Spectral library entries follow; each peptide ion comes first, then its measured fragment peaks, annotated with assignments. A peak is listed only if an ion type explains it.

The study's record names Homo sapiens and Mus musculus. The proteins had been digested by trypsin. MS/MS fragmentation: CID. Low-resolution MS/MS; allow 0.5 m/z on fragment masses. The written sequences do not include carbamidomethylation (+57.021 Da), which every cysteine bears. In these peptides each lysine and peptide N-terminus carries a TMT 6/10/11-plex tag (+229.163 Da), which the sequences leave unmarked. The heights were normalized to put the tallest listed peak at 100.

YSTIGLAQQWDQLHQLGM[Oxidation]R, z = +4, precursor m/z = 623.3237
480.15(5) [b2]
519.33(23) [y12+++]
557.56(39) [y9++]
581.13(46) [b3]
582.31(6) [b3 isotope]
596.43(34) [b9++]
599.90(44) [y15+++]
603.22(9) [y5-NH3]
650.56(76) [y10++]
689.57(17) [b10++]
694.23(17) [b4]
714.60(68) [y11++]
751.41(35) [b5]
778.70(100) [y12++]
814.26(69) [y13++]
864.52(15) [b6]
899.26(58) [y15++]
935.42(8) [b7]
Estimated probability: 99%

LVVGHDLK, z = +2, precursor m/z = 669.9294
315.35(11) [a1]
343.27(40) [b1]
376.28(19) [y1]
414.32(6) [a2]
442.32(58) [b2]
443.21(4) [b2 isotope]
449.40(2) [y6++]
489.29(100) [y2]
490.23(6) [y2 isotope]
498.78(6) [y7++]
513.35(5) [a3]
541.37(46) [b3]
542.36(2) [b3 isotope]
598.52(18) [b4]
599.51(1) [b4 isotope]
604.40(24) [y3]
660.92(20) [parent-H2O++]
735.48(15) [b5]
741.39(17) [y4]
798.42(53) [y5]
799.40(4) [y5 isotope]
832.52(2) [b6-H2O]
850.50(84) [b6]
851.33(7) [b6 isotope]
897.52(55) [y6]
898.58(2) [y6 isotope]
963.55(14) [b7]
964.63(2) [b7 isotope]
996.60(31) [y7]
997.58(3) [y7 isotope]
Estimated probability: 99%

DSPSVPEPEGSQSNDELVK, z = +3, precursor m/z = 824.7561
345.24(2) [b1]
376.25(37) [y1]
377.27(6) [y1 isotope]
432.25(4) [b2]
475.40(20) [y2]
476.21(3) [y2 isotope]
581.30(4) [y8++]
588.44(9) [y3]
589.53(2) [y3 isotope]
616.26(4) [b4]
624.91(3) [y9++]
697.29(2) [b5-H2O]
715.38(89) [b5]
716.34(28) [b5 isotope]
754.82(5) [b13-H2O++]
766.25(21) [y12++]
870.91(16) [y14-NH3++ or y14-H2O++]
879.69(100) [y14++]
928.61(2) [y6-H2O]
933.98(3) [b16-H2O++]
941.44(24) [b7]
942.46(14) [b7 isotope]
999.35(18) [b17++]
1033.57(6) [y7]
1034.65(2) [y7 isotope]
1049.21(38) [b18++]
1167.56(9) [b9]
1439.65(3) [b12]
Estimated probability: 99%

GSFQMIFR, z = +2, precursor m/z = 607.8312
175.02(8) [y1]
259.17(8) [a1]
305.09(33) [y2-NH3]
346.26(7) [a2]
435.32(12) [y3]
503.24(7) [b3-H2O]
521.27(9) [b3]
566.21(13) [y4]
598.91(61) [parent-H2O++]
649.28(64) [b4]
780.33(96) [b5]
841.42(24) [y6]
893.44(100) [b6]
894.43(13) [b6 isotope]
928.45(20) [y7]
1012.50(10) [a7]
1040.50(72) [b7]
Estimated probability: 99%

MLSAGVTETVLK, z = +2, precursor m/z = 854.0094
361.32(42) [b1]
376.27(20) [y1]
474.28(59) [b2]
489.36(59) [y2]
561.40(29) [b3]
588.49(11) [y3]
632.14(37) [b4]
689.52(49) [y4]
788.42(95) [b6]
818.69(31) [y5]
844.85(34) [parent-H2O++]
919.45(100) [y6]
1018.57(44) [y7]
1075.55(67) [y8]
1119.45(17) [b9]
1146.73(17) [y9]
1218.60(24) [b10]
1233.61(66) [y10]
1331.70(38) [b11]
1346.94(23) [y11]
Estimated probability: 99%